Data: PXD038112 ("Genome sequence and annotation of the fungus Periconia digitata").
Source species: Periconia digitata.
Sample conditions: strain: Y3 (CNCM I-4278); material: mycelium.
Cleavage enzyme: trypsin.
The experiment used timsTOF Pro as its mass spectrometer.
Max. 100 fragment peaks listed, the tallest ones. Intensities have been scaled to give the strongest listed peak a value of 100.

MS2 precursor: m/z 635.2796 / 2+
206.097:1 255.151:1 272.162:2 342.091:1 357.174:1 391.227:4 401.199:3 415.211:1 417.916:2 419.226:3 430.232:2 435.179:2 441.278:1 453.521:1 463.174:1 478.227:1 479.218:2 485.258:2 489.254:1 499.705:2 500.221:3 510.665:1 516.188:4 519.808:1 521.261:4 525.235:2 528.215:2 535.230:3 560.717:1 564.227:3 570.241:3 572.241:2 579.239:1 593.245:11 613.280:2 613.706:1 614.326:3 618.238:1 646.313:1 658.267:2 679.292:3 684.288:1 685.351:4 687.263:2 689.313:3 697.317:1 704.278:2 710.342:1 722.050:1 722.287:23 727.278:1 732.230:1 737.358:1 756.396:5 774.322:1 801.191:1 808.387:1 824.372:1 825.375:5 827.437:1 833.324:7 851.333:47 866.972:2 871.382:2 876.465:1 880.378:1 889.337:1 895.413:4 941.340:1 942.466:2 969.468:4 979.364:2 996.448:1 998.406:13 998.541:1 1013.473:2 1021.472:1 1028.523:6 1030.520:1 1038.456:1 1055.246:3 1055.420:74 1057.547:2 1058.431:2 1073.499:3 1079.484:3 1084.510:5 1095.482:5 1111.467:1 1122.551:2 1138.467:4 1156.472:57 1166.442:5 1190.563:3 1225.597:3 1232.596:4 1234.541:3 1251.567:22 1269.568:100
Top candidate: ITGFEEDDTSR
Est. probability: 0.99
Competing matches: none in contention
Formula: C52H80N14O23; Precursor mass error: -5.8 ppm; Share of listed intensity explained: 45%; Species: Periconia digitata; Observed mass: 1268.545 Da; Termini: one end was not made by the enzyme; Order not fixed by the main ion series: D8-R11
Annotated peaks: b3 272.162 | b4 419.226 | y4 478.227 | y8(2+) 499.705 | y9(2+) 528.215 | y5 593.245 | y6-H2O 704.278 | y6 722.287 | b7-H2O 774.322 | y7-H2O 833.324 | y7 851.333 | y8 998.406 | y9 1055.420 | y10-H2O 1138.467 | y10 1156.472